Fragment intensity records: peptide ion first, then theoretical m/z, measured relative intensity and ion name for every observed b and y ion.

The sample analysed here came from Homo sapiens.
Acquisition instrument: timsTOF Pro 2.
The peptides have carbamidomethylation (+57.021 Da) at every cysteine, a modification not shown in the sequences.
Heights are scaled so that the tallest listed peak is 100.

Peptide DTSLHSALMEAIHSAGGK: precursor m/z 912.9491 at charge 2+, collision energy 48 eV
mz=419.225 int=79 "y5"
mz=556.284 int=63 "y6"
mz=825.410 int=39 "b8"
mz=869.448 int=100 "y9"
mz=1000.488 int=75 "y10"
mz=1113.572 int=66 "y11"

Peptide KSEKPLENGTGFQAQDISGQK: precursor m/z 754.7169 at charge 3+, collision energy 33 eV
mz=406.729 int=65 "b7^2+"
mz=419.225 int=37 "y4"
mz=492.261 int=51 "b9^2+"
mz=532.309 int=58 "y5"
mz=561.283 int=54 "y10^2+"
mz=571.296 int=60 "b11^2+"
mz=644.830 int=14 "b12^2+"
mz=647.336 int=100 "y6"
mz=683.409 int=36 "b6"
mz=708.859 int=39 "b13^2+"
mz=725.850 int=50 "y14^2+"
mz=744.378 int=60 "b14^2+"
mz=775.394 int=38 "y7"
mz=812.451 int=13 "b7"
mz=846.432 int=64 "y8"
mz=965.979 int=46 "b18^2+"
mz=974.490 int=36 "y9"
mz=994.490 int=49 "b19^2+"
mz=1024.008 int=42 "y19^2+"
mz=1067.524 int=71 "y20^2+"
mz=1084.563 int=23 "b10"
mz=1141.585 int=37 "b11"
mz=1178.580 int=26 "y11"
mz=1288.653 int=12 "b12"

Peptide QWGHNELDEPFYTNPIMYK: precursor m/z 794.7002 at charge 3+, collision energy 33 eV
mz=326.180 int=19 "y5^2+"
mz=433.201 int=62 "b7^2+"
mz=441.217 int=30 "y3"
mz=490.715 int=37 "b8^2+"
mz=515.257 int=46 "y8^2+"
mz=554.301 int=7 "y4"
mz=555.236 int=39 "b9^2+"
mz=603.762 int=36 "b10^2+"
mz=623.268 int=24 "b5"
mz=637.318 int=100 "y10^2+"
mz=651.353 int=36 "y5"
mz=677.297 int=62 "b11^2+"
mz=752.311 int=26 "b6"
mz=758.828 int=30 "b12^2+"
mz=759.353 int=43 "y12^2+"
mz=765.396 int=30 "y6"
mz=865.395 int=19 "b7"
mz=866.374 int=27 "b14^2+"
mz=866.444 int=70 "y7"
mz=937.438 int=15 "y15^2+"
mz=980.422 int=46 "b8"
mz=1029.507 int=33 "y8"
mz=1109.465 int=70 "b9"
mz=1176.576 int=32 "y9"
mz=1273.629 int=17 "y10"
mz=1353.586 int=22 "b11"
mz=1517.698 int=17 "y12"

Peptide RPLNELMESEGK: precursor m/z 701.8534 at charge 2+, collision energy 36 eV
mz=333.177 int=65 "y3"
mz=420.209 int=78 "y4"
mz=549.251 int=87 "y5"
mz=680.292 int=58 "y6"
mz=723.415 int=75 "b6"
mz=793.376 int=35 "y7"
mz=854.455 int=95 "b7"
mz=922.419 int=67 "y8"
mz=983.498 int=9 "b8"
mz=1070.530 int=43 "b9"
mz=1199.573 int=38 "b10"
mz=1246.598 int=100 "y11"